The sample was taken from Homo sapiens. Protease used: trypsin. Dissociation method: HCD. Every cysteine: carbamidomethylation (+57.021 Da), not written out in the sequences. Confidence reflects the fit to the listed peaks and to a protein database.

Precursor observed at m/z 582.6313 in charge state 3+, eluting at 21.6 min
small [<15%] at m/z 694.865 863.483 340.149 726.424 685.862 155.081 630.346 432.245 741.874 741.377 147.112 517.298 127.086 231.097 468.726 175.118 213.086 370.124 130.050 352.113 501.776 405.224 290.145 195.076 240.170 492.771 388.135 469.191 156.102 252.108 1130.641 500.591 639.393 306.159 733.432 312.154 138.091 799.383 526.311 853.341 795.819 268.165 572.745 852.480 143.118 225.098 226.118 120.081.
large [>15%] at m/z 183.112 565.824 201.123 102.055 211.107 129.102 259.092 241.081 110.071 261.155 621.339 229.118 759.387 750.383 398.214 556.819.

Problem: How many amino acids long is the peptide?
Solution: Its length is 15 residues.

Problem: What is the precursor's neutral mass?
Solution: That works out to 1744.872 Da: (m/z − 1.00728) × 3.

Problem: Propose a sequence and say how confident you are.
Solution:
- EVEEEPGIHSLKHNK: near certain

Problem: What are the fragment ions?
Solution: 147.112 y1+ +K | 261.155 y2+ +N | 398.214 y3+ +H | 526.311 y4+ +K | 639.393 y5+ +L | 726.424 y6+ +S | 863.483 y7+ +H | 432.245 y7++ | 517.298 y9++ +GI | 1130.641 y10+ +P | 565.824 y10++ | 630.346 y11++ +E | 694.865 y12++ +E | 759.387 y13++ +E | 229.118 b2+ +EV | 129.102 y1-H2O+ | 556.819 y10-H2O++ | 621.339 y11-H2O++ | 685.862 y12-H2O++ | 750.383 y13-H2O++ | 211.107 b2-H2O+ | 340.149 b3-H2O+ | 469.191 b4-H2O+ | 102.055 a1+ | 201.123 a2+ | 127.086 internal PG-CO | 155.081 internal PG | 225.098 internal HS | 231.097 internal EE-CO | 241.081 internal EE-H2O | 252.108 internal HN | 259.092 internal EE | 268.165 internal PGI | 370.124 internal EEE-H2O | 388.135 internal EEE | 405.224 internal PGIH | 110.071 immonium H

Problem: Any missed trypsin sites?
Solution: 1, on the C-terminal side of K12.

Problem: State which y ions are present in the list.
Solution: y1, y2, y3, y4, y5, y6, y7, y9, y10, y11, y12 and y13.

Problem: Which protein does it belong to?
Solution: Hypoxia up-regulated protein 1 (HYOU1, Q9Y4L1), residues 452 to 466.